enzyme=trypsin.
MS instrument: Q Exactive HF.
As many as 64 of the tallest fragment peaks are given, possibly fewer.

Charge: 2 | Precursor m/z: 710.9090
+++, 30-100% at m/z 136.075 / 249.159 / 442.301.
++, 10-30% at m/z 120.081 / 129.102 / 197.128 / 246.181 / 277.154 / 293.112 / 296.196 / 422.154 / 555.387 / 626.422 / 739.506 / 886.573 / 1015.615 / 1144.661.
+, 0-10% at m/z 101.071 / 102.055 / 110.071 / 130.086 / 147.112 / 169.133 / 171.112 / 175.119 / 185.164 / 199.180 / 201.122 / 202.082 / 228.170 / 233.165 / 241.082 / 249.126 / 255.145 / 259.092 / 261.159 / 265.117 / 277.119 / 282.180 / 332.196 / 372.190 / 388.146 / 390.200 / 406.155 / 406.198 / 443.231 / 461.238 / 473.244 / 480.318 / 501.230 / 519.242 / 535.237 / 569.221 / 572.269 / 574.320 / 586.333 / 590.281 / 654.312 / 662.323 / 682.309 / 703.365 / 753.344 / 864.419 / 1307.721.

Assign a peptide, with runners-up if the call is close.
IYEEFLAIPVVK
P(correct): 99%

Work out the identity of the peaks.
{"147.112": "y1", "246.181": "y2", "442.301": "y4", "555.387": "y5", "626.422": "y6", "739.506": "y7", "886.573": "y8", "1015.615": "y9", "1144.661": "y10", "1307.721": "y11", "277.154": "b2", "406.198": "b3", "535.237": "b4", "682.309": "b5", "129.102": "y1-H2O", "130.086": "y1-NH3", "228.170": "y2-H2O", "249.159": "a2", "654.312": "a5", "169.133": "int. PV-CO", "197.128": "int. PV", "233.165": "int. FL-CO", "241.082": "int. EE-H2O", "259.092": "int. EE", "261.159": "int. FL", "265.117": "int. YE-CO", "277.119": "int. EF", "282.180": "int. AIP", "293.112": "int. YE", "296.196": "int. PVV", "332.196": "int. FLA", "372.190": "int. EFL-H2O", "390.200": "int. EFL", "422.154": "int. YEE", "461.238": "int. EFLA", "519.242": "int. EEFL", "569.221": "int. YEEF", "102.055": "imm(E)", "120.081": "imm(F)", "136.075": "imm(Y)"}

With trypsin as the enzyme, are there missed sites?
No missed sites.

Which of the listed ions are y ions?
y1, y2, y4, y5, y6, y7, y8, y9, y10 and y11.

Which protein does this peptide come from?
Bifunctional glutamate/proline--tRNA ligase (A0A7M7QFY7), residues 1383 to 1394.